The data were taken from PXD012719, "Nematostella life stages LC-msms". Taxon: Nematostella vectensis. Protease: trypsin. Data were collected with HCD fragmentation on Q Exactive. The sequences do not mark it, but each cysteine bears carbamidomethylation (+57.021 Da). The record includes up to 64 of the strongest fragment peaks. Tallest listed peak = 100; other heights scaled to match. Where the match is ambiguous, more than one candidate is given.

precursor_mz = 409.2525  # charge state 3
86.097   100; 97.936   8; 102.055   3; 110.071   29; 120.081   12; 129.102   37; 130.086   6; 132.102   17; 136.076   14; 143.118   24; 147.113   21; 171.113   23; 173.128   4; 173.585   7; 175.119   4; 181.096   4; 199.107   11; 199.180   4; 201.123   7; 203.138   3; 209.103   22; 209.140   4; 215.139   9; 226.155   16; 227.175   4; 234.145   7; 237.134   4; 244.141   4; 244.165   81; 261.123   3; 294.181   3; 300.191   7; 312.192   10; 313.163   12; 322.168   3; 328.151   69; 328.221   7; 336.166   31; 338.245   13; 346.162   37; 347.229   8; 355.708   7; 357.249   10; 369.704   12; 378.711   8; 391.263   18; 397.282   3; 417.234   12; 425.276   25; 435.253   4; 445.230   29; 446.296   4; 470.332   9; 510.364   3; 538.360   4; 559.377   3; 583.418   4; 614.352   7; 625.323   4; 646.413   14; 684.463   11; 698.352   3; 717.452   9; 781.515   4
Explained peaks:
  147.113 y1
  244.165 y2
  357.249 y3
  470.332 y4
  583.418 y5
  684.463 y6
  781.515 y7
  391.263 y7 2+
  209.103 b2
  346.162 b3
  173.585 b3 2+
  445.230 b4
  322.168 b6 2+
  378.711 b7 2+
  435.253 b8 2+
  129.102 y1-H2O
  130.086 y1-NH3
  226.155 y2-H2O
  328.151 b3-H2O
  625.323 b6-H2O
  313.163 b6-H2O 2+
  369.704 b7-H2O 2+
  417.234 a4
  171.113 int PT-CO
  181.096 int PT-H2O
  199.107 int PT
  199.180 int II-CO
  209.140 int HV-CO
  215.139 int TI
  227.175 int II
  237.134 int HV
  294.181 int PTI-H2O
  312.192 int PTI
  328.221 int TII
  425.276 int PTII
  538.360 int PTIII
  86.097 immonium L/I
  110.071 immonium H
Top hit: HAHVPTIIIPK [high]
Mods: none
Chemical formula: C58H96N16O13
Calculated monoisotopic mass: 1224.7343 Da
Intensity explained: 75%
Source protein: UspA domain-containing protein (NEMVEDRAFT_v1g236573, A7RRQ2)
Taxon: Nematostella vectensis
Observed mass: 1224.736 Da
Cleavage: one end was not made by the enzyme